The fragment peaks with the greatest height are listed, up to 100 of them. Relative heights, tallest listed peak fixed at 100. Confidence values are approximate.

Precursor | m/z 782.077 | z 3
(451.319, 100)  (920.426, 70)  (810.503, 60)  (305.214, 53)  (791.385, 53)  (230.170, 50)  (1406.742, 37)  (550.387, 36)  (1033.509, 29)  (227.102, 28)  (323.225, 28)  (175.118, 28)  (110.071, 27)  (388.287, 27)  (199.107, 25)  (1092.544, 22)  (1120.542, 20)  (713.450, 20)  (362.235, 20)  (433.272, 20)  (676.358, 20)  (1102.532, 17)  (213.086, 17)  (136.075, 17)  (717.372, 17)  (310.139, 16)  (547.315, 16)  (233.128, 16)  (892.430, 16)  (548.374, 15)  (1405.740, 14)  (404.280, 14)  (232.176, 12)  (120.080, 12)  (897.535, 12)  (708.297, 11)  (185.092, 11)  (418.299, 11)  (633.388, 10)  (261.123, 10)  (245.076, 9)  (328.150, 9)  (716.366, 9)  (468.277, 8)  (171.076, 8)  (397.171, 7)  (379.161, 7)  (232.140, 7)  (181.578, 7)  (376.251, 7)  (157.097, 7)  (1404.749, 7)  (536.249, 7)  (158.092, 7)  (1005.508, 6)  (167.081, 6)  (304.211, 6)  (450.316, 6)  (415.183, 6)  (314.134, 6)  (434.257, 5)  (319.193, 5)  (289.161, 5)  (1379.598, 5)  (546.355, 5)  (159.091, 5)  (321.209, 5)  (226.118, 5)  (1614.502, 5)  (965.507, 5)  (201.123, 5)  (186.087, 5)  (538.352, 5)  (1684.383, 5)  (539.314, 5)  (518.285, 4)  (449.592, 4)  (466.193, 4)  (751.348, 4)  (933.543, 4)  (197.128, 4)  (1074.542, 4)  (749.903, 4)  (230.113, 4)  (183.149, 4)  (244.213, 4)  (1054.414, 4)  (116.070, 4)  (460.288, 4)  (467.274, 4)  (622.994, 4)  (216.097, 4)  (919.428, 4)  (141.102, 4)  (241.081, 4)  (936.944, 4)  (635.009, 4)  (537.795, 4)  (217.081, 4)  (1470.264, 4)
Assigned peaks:
m/z 451.319: y1
m/z 550.387: y2
m/z 713.450: y3
m/z 810.503: y4
m/z 897.535: y5
m/z 362.235: b1
m/z 433.272: b2
m/z 547.315: b3
m/z 676.358: b4
m/z 791.385: b5
m/z 920.426: b6
m/z 1033.509: b7
m/z 1120.542: b8
m/z 1102.532: b8-H2O
m/z 892.430: a6
m/z 1092.544: a8
m/z 310.139: int PET-H2O
m/z 314.134: int SPE
m/z 328.150: int PET
m/z 415.183: int SPET
m/z 136.075: immonium Y
m/z 305.214: cleaved tag
Suggested sequence: (tmtpro)-GANEDELSPETSPYVK(tmtpro)
Assignment confidence: near certain, 99%
Elemental formula: C90[13C]14H164N20[15N]4O36; Calculated mass: 2343.2091 Da; Explained intensity: 47%; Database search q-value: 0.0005; Protein's organism: Mus musculus; Order not shown by the fragments: P9-T11

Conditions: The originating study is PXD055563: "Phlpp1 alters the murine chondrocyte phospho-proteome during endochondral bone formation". The biological source of the sample is Mus musculus. Sample details: material: chondrocytes; extract: total protein (unenriched); fraction: 04. The protease here was trypsin. Measurements were performed with Orbitrap Fusion Lumos as the instrument.